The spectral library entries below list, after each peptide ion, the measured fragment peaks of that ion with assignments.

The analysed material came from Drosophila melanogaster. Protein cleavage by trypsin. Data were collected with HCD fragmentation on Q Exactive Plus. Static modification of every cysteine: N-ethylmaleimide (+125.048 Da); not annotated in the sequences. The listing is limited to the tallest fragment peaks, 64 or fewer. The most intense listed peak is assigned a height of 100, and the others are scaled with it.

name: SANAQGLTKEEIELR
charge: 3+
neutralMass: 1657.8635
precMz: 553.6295
Mz: [120.08, 129.10, 130.09, 131.08, 136.08, 141.07, 143.12, 147.11, 158.09, 159.08, 175.12, 181.10, 185.09, 186.09, 187.07, 199.07, 200.10, 212.10, 213.09, 230.15, 252.13, 257.12, 258.11, 260.20, 273.12, 288.20, 314.15, 315.13, 318.14, 344.16, 417.25, 429.16, 438.77, 458.76, 509.28, 530.33, 545.33, 594.34, 595.29, 607.31, 614.35, 649.36, 649.85, 658.37, 676.36, 678.35, 693.88, 694.38, 698.88, 699.38, 708.37, 733.88, 741.90, 742.39, 750.90, 759.46, 777.91, 786.42, 788.41, 791.43, 848.46, 916.51, 1017.56, 1187.66]
height: [6, 25, 5, 100, 5, 6, 5, 11, 13, 56, 19, 5, 8, 16, 27, 4, 5, 5, 6, 6, 7, 7, 7, 5, 11, 28, 5, 13, 4, 9, 13, 5, 14, 10, 14, 13, 19, 39, 5, 5, 5, 19, 36, 28, 6, 23, 42, 42, 11, 13, 5, 9, 4, 25, 82, 4, 7, 8, 30, 6, 14, 15, 25, 15]
label: [null, null, null, "a2", null, "b2-H2O", null, null, "y1-NH3", "b2", "y1", null, null, "int(AN)", null, null, "int(AQ)", null, null, "int(TK)", null, "int(ANA)", null, null, "b3", "y2", "int(NAQ)", null, null, "b4", "y3", null, null, "y7++", "y8++", "y4", null, "y10++", null, null, null, "y11-H2O++", "y11-NH3++", "y11++", null, null, "y12++", "y12++ isotope", null, null, null, "b14-H2O++", "y13-H2O++", "y13-NH3++", "y13++", null, "y14-NH3++", "y14++", "y6", null, null, "y7", "y8", "y10"]
Match confidence: 0.99

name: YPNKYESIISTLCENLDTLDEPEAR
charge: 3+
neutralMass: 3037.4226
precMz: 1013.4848
Mz: [246.16, 261.12, 284.16, 313.19, 340.20, 358.11, 402.16, 472.15, 472.25, 503.26, 539.33, 554.79, 601.29, 630.82, 639.82, 686.40, 716.32, 768.41, 768.91, 795.37, 815.44, 829.41, 832.42, 882.40, 886.39, 891.54, 923.42, 930.45, 940.94, 943.50, 945.50, 977.47, 995.48, 1007.50, 1008.53, 1009.03, 1027.47, 1045.48, 1055.00, 1058.06, 1090.56, 1091.56, 1108.57, 1158.56, 1195.60, 1221.67, 1255.59, 1260.66, 1265.57, 1268.67, 1272.61, 1278.63, 1296.65, 1310.62, 1384.63, 1390.69, 1391.72, 1401.65, 1409.73, 1535.82, 1612.69, 1629.71, 1703.87, 1742.79]
height: [17, 7, 9, 6, 8, 6, 7, 11, 72, 7, 21, 6, 47, 10, 7, 7, 61, 13, 16, 11, 6, 33, 7, 8, 6, 16, 7, 52, 7, 6, 6, 9, 29, 6, 11, 15, 9, 100, 6, 6, 6, 8, 35, 29, 11, 8, 6, 7, 13, 6, 28, 7, 12, 6, 6, 6, 9, 22, 13, 14, 8, 42, 6, 8]
label: ["y2", "b2", null, null, "int(PNK)", "int(CE)", null, "int(CEN)", "y4", "b4", null, "b9++", "y5", null, "b11-H2O++", null, "y6", null, null, "b6", null, "y7", null, "b7", null, null, null, "y8", "b15++", null, null, "b8-H2O", "b8", null, null, null, "y9-H2O", "y9", "b17++", null, "b9-H2O", "b9-H2O isotope", "b9", "y10", "b10", null, "y11-NH3", null, null, null, "y11", "b11-H2O", "b11", null, "y12-NH3", null, "b12-H2O", "y12", "b12", null, "y13-NH3", "y13", null, "y14"]
Match confidence: 0.99